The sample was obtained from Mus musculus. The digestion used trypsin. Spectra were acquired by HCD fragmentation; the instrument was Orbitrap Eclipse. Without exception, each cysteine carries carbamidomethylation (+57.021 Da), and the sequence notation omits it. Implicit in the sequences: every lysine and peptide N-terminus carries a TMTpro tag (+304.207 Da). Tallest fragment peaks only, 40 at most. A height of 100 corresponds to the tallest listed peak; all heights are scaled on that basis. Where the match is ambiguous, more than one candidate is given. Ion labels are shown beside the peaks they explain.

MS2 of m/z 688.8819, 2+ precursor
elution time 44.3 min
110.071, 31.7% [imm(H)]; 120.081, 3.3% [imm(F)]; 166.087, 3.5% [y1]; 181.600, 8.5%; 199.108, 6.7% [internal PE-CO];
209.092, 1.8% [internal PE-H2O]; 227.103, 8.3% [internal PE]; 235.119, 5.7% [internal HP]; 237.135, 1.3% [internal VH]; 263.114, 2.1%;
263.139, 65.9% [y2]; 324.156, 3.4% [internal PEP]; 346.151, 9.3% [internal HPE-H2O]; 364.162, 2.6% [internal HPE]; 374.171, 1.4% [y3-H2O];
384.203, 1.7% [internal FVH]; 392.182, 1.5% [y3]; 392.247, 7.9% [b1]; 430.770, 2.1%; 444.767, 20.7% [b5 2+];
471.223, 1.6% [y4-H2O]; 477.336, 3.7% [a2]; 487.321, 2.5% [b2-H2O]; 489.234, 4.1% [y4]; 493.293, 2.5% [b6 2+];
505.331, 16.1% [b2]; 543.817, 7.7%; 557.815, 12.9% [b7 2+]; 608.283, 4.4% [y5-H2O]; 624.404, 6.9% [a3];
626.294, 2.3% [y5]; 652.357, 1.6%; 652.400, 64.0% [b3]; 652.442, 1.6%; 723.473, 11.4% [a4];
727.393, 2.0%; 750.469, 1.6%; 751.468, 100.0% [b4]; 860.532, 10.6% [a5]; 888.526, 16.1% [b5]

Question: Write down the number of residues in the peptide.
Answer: 9 residues.

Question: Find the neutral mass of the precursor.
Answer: The calculation (m/z − 1.00728) × 2 returns 1375.749 Da.

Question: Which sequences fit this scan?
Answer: SIFVHPEPF (confidence 0.99)

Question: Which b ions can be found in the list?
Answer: b1, b2, b3, b4, b5, b6 and b7.

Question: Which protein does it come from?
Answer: Long-chain-fatty-acid--CoA ligase 5 (Acsl5, Q8JZR0), residues 640 to 648.

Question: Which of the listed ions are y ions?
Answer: y1, y2, y3, y4 and y5.